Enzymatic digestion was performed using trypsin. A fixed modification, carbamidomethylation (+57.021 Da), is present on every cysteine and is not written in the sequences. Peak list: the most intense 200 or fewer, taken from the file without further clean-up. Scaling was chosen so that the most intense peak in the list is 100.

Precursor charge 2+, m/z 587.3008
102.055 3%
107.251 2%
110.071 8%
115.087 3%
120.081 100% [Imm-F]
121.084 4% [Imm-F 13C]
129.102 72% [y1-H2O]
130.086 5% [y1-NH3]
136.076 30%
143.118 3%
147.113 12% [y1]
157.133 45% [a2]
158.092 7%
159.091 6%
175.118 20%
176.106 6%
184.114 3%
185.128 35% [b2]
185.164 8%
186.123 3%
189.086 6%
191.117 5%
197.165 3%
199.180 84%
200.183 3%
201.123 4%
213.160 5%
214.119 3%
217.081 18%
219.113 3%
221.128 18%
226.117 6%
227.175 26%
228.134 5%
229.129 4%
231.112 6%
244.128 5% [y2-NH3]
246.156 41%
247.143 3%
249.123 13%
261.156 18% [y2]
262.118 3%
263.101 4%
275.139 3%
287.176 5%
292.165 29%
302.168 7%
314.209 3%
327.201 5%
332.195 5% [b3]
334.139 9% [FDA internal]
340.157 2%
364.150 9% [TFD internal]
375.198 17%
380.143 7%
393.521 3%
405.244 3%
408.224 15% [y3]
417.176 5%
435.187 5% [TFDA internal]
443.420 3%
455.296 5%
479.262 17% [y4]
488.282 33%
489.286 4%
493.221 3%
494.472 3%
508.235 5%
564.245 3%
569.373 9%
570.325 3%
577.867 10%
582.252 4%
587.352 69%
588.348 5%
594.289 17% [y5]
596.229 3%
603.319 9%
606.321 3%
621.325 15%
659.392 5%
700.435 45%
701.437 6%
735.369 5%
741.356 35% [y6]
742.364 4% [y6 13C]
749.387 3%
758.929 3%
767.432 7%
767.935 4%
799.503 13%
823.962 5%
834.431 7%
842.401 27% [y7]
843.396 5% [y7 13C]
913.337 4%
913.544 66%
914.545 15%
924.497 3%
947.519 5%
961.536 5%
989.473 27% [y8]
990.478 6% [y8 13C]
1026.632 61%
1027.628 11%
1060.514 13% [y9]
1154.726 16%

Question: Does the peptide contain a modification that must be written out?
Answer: No.

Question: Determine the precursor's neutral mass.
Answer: 1172.587 Da, the result of (m/z minus 1.00728) times 2.

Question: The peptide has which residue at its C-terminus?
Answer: K (lysine).

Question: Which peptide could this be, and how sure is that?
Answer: LAFTFDAFNK
ID confidence: confident, 99%

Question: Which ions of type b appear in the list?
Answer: b2 and b3.